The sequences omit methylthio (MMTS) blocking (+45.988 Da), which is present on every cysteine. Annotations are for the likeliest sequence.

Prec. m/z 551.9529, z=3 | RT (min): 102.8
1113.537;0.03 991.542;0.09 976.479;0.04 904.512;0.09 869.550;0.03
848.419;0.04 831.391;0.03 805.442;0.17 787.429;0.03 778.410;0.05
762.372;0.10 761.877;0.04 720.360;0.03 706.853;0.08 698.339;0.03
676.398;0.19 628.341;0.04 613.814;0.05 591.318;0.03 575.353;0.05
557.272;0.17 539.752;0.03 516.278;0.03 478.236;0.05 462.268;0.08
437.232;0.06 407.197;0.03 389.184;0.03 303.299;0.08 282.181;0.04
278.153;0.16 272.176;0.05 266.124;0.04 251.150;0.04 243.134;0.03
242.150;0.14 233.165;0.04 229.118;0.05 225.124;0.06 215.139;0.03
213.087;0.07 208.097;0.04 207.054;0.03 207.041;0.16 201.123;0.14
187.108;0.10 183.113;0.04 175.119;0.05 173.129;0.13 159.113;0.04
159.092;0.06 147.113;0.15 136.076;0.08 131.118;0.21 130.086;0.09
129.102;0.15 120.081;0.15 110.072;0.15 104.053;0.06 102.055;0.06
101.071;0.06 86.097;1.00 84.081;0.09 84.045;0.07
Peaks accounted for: imm(E-H2O) (84.045), imm(K-NH3) (84.081), imm(L/I) (86.097), imm(Q) (101.071), imm(E) (102.055), imm(M) (104.053), imm(H) (110.072), y1-H2O (129.102), y1-NH3 (130.086), y1 (147.113), imm(W) (159.092), internal-EL-CO (215.139), b2-NH3 (225.124), b2 (242.150), internal-EL (243.134), internal-LH (251.150), internal-HQ (266.124), y2 (278.153), y3-H2O (389.184), y3 (407.197), internal-WLH (437.232), y4 (478.236), y9++ (557.272), y5 (591.318), y10++ (613.814), y11-NH3++ (698.339), y11++ (706.853), y6 (720.360), y12-H2O++ (761.877), y12-NH3++ (762.372), y7-NH3 (831.391), y7 (848.419), y8 (976.479), y9 (1113.537)
Potential peptides: {"LQWLHQQELAEMK": "99%"}
PTMs: none
Formula: C74H116N20O21S
Precursor mass error: +1.5 ppm
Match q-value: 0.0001
Likely also present: ISVETISSLR, 2+, precursor 552.82. Ions: y1 (175.119), b2 (201.123), y4 (462.268), y5 (575.353), y6 (676.398), y7 (805.442), y8 (904.512), y9 (991.542)

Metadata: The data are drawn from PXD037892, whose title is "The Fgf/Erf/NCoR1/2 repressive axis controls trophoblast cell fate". The sample material stems from Mus musculus. Anti-FLAG M2 co-immunoprecipitation from nuclear extracts of Tbl1x-3xFlag trophoblast stem cells; on-bead trypsin/LysC digestion; nano RSLC coupled to Orbitrap Fusion Lumos or Q Exactive HF. The sample: strain: TSGFP trophoblast stem cell line; material: trophoblast stem cells; genotype: Tbl1x-3xFlag overexpression; treatment: PD0325901; dose: 3 µM; extract: anti-FLAG co-immunoprecipitation of nuclear extract, on-bead digest; method: Q Exactive HF. Digestion: trypsin. Acquired with HCD fragmentation.